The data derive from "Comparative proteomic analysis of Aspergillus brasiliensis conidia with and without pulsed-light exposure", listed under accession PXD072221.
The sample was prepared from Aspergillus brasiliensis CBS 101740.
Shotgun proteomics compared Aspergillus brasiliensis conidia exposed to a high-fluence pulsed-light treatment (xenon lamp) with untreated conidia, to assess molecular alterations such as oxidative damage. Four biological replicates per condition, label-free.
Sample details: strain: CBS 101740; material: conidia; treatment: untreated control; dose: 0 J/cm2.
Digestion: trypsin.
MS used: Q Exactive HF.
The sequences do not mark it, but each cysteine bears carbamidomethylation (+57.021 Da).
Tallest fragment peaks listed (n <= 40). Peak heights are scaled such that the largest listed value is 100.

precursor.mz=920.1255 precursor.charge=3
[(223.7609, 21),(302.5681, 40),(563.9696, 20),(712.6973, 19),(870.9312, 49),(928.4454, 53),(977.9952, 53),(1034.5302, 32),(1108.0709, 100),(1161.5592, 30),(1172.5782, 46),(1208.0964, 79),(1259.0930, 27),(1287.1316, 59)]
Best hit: NAGTAEFLVDQQNRYYFIEINPR
Assignment confidence: highly likely
Runners-up: none in contention
Modified residues: none | Elemental formula: C124H184N34O38 | Calculated mass: 2757.3511 Da | Matched intensity: 75% | Backbone bonds with an ion: 8 of 22 | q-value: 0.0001 | Species: Aspergillus brasiliensis | Measured neutral mass: 2757.355 Da | Residues whose order the peaks leave open: N1-A2, G3-T4, Q11-R23
Identified fragments: 870.9312 y13^2; 928.4454 y14^2; 977.9952 y15^2; 1034.5302 y16^2; 1108.0709 y17^2; 1172.5782 y18^2; 1208.0964 y19^2; 1287.1316 y21^2